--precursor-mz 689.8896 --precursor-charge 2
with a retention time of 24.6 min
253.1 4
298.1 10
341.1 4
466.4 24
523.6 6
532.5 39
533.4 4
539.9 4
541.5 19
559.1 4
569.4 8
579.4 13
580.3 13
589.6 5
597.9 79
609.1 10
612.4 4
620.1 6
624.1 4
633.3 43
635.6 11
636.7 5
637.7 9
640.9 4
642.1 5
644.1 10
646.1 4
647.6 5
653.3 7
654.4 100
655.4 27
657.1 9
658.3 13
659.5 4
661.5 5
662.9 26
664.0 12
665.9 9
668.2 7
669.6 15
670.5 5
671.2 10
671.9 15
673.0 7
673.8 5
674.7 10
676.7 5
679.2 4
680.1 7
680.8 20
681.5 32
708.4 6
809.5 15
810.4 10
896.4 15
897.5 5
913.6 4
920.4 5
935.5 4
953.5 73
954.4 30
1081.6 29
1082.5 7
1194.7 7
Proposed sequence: IALQGSTEIYKR
Probability correct: 0.99
Mods: none
Elemental formula: C61H103N17O19
Share of listed intensity explained: 62%
Backbone bonds with an ion: 9 of 11
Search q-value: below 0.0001
Neutral mass: 1377.765 Da
Peaks accounted for: 579.4 (y4), 708.4 (y5 +E), 809.5 (y6 +T), 896.4 (y7 +S), 953.5 (y8 +G), 1081.6 (y9 +Q), 541.5 (y9++), 1194.7 (y10 +L), 597.9 (y10++), 633.3 (y11++ +A), 298.1 (b3 +IAL), 913.6 (b9), 935.5 (y8-H2O), 532.5 (y9-H2O++), 653.3 (b7-H2O), 654.4 (b7-NH3), 466.4 (y3 or b5-NH3), 680.8 (prec-H2O++), 655.4 (b7-NH3 M+1), 897.5 (y7 M+1), 954.4 (y8 M+1), 1082.5 (y9 M+1)

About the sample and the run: Species: Eubacterium limosum. The sample: strain: ATCC 8486; genome: CP019962.1; material: cells; treatment: gamma-butyrobetaine as growth substrate; dose: 50 mM; medium: defined anaerobic low salt medium. Digest: trypsin. Measurements were performed with Orbitrap Fusion as the instrument. Fragment masses are of low resolution, good to about 0.5 m/z.